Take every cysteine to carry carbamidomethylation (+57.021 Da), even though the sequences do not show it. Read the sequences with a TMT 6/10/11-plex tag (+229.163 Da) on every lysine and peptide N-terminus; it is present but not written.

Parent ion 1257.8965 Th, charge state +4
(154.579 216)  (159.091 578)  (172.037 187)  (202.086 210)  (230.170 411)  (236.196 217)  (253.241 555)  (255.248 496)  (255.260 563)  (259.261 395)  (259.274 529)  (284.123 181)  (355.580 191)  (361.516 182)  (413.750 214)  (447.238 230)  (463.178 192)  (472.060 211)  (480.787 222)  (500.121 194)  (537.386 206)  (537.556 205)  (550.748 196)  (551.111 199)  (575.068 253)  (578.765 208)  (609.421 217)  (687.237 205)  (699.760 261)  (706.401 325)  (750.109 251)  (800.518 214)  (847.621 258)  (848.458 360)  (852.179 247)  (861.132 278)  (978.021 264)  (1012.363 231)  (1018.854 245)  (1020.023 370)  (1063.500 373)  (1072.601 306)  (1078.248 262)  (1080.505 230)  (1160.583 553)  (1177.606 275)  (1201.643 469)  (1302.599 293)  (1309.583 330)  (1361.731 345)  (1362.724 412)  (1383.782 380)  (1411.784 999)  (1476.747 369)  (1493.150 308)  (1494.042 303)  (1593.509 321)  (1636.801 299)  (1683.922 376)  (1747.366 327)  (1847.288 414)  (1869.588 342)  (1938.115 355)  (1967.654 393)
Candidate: GNAGKGEEPLPEGLFWLLCTGQVPSQEQADAISEEWNKR
Probability: 60%
Could also be: none close
Marked peaks: {"imm(W)": 159.09, "tag ion": 230.17, "internal PEG": 284.12, "b(10)(2+)": 706.40, "b(15)(2+)": 978.02, "b(7)": 1072.60, "y(7)-NH3": 1160.58, "y(7)": 1177.61, "b(8)": 1201.64, "y(9)": 1361.73, "y(9) iso1": 1362.72, "a(10)": 1383.78, "b(10)": 1411.78, "y(10)": 1476.75}

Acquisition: The sample is from Mytilus galloprovincialis. Sample details: material: oocytes; multiplexed conditions: seawater control, DMSO 1.5 M, ethylene glycol 1.5 M, each cryoprotectant with flash freezing or monitored slow freezing; fraction: 5. The protease here was trypsin. Data were collected on LTQ Orbitrap Elite.